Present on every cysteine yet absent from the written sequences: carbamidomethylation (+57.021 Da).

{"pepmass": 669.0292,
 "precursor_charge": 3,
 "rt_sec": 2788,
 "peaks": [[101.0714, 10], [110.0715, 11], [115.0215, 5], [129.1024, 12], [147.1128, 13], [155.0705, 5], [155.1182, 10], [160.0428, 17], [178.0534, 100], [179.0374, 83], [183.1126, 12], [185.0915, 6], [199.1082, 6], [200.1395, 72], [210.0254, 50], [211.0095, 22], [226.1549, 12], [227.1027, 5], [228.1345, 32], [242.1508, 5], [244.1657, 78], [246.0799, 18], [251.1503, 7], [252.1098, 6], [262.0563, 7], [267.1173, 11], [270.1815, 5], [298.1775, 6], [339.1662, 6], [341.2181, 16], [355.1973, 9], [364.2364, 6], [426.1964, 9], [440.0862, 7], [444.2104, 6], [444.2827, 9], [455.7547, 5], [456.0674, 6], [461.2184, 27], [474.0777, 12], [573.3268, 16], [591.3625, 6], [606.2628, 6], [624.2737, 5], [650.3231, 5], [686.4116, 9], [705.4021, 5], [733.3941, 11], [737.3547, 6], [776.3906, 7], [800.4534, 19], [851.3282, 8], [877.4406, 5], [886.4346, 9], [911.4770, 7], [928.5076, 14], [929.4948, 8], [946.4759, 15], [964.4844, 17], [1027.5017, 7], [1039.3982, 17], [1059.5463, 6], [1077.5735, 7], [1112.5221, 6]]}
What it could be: {"NLIIHNN[+0.9840]GSIQNIESIPK": "95%"}
Modified residues: deamidation on N7
Calculated monoisotopic mass: 2004.0640 Da
Neutral mass: 2004.066 Da
Peak labels: 244.17 y2+, 200.14 a2+, 228.13 b2+, 800.45 y7+, 964.48 b9+, 341.22 b3+, 573.33 y5+, 946.48 b9-H2O+, 928.51 y8+, 147.11 y1+, 129.10 y1-H2O+, 226.15 y2-H2O+, 110.07 imm(H), 101.07 imm(Q), 686.41 y6+, 444.28 y4+, 1077.57 b10+, 911.48 y8-NH3+, 776.39 y14++, 298.18 SIP internal, 591.36 b5+, 364.24 IIH internal, 444.21 NIES internal, 1059.55 b10-H2O+, 705.40 b6+, 455.75 y8-H2O++

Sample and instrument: Proteolysis was carried out with trypsin. Fragment spectra were generated by HCD and measured on Q Exactive.